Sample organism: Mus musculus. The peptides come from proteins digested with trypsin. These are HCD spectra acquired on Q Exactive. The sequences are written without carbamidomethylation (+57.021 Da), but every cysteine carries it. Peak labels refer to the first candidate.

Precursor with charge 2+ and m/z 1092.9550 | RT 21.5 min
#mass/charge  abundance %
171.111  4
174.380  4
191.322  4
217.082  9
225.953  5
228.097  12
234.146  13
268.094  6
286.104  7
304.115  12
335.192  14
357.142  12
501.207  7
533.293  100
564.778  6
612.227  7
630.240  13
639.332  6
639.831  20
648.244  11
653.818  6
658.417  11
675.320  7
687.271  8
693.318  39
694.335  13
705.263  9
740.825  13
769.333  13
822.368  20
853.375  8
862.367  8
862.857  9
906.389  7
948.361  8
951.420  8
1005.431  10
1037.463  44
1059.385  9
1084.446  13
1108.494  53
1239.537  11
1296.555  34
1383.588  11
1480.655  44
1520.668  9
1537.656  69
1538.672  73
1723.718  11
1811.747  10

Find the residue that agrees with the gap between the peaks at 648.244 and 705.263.
They sit 57.019 apart, and that matches glycine (G) (residue mass 57.021).

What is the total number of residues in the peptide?
The peptide has 22 residues.

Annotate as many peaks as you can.
m/z 234.146: y2 +SK
m/z 335.192: y3 +T
m/z 533.293: y5 +PT
m/z 693.318: y6 +C
m/z 822.368: y7 +E
m/z 1037.463: y9 +SQ
m/z 1108.494: y10 +A
m/z 1239.537: y11 +M
m/z 1296.555: y12 +G
m/z 1383.588: y13 +S
m/z 1480.655: y14 +P
m/z 740.825: y14 2+
m/z 1537.656: y15 +G
m/z 769.333: y15 2+
m/z 1723.718: y17 +GE
m/z 862.367: y17 2+
m/z 648.244: b7
m/z 705.263: b8 +G
m/z 675.320: y6-H2O
m/z 228.097: b3-H2O
m/z 357.142: b4-H2O
m/z 630.240: b7-H2O
m/z 1084.446: p-NH3 2+
m/z 217.082: internal-SE
m/z 286.104: internal-SSE-H2O
m/z 304.115: internal-SSE
m/z 1538.672: y15 M+1

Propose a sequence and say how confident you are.
ASSESGEGPSGMASQECPTTSK
Match confidence: firm, 99%
Other contenders: none

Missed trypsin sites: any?
None present.

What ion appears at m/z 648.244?
The peak at m/z 648.244 is b7: the first 7 residues (ASSESGE), charge 1+.

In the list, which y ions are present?
y2, y3, y5, y6, y7, y9, y10, y11, y12, y13, y14, y15 and y17.

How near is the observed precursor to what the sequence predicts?
m/z (calc) = 1092.9546; error = +0.3 ppm.